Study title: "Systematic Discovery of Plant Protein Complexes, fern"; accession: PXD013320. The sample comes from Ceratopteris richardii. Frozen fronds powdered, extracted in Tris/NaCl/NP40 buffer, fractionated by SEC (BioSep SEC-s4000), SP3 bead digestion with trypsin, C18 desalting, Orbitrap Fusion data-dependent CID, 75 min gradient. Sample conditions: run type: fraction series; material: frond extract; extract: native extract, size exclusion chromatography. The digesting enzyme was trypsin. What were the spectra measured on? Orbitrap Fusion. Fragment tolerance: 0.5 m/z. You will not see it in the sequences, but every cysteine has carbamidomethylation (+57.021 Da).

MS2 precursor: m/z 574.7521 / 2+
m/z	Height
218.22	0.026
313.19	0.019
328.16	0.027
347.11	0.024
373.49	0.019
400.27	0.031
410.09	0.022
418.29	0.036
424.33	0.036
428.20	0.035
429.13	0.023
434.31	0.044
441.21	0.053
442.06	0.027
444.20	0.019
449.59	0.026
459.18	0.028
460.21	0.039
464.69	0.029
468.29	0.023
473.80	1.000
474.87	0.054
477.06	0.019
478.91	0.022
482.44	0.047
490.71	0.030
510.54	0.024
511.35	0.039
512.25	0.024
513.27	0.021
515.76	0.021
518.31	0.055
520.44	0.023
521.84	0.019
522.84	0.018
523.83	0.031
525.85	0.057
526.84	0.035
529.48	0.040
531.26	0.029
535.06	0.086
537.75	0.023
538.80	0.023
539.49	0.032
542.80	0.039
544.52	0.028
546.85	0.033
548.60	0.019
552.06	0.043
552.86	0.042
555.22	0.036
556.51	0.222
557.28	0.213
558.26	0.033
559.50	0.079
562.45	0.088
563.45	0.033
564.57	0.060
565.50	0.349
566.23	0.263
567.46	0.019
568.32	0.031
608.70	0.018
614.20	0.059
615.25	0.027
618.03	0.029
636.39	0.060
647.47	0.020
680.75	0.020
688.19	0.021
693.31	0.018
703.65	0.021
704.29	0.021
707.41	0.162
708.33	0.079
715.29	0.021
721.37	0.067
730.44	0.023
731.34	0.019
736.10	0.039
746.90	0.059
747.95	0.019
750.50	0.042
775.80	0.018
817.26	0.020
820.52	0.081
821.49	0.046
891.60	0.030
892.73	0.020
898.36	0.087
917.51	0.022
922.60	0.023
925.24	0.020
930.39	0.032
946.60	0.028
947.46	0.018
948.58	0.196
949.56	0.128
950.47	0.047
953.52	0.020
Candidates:
- SDPQWTSDGR (99%)
PTMs: none
Chemical formula: C47H69N15O19
Error: +0.2 ppm
Share of listed intensity explained: 30%
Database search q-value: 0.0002
Source protein: Lipoxygenase (KP509_25G030300, A0A8T2RQ01)
Location: 753-762
Protein's organism: Ceratopteris richardii
Measured neutral mass: 1147.490 Da
Residues whose order the peaks leave open: S1-D2, P3-Q4, D8-R10
Peak annotations:
* 347.11 = y3
* 410.09 = b4-H2O
* 428.20 = b4
* 473.80 = y8++
* 535.06 = y5
* 565.50 = p-H2O++
* 614.20 = b5
* 615.25 = b5 13C
* 715.29 = b6
* 721.37 = y6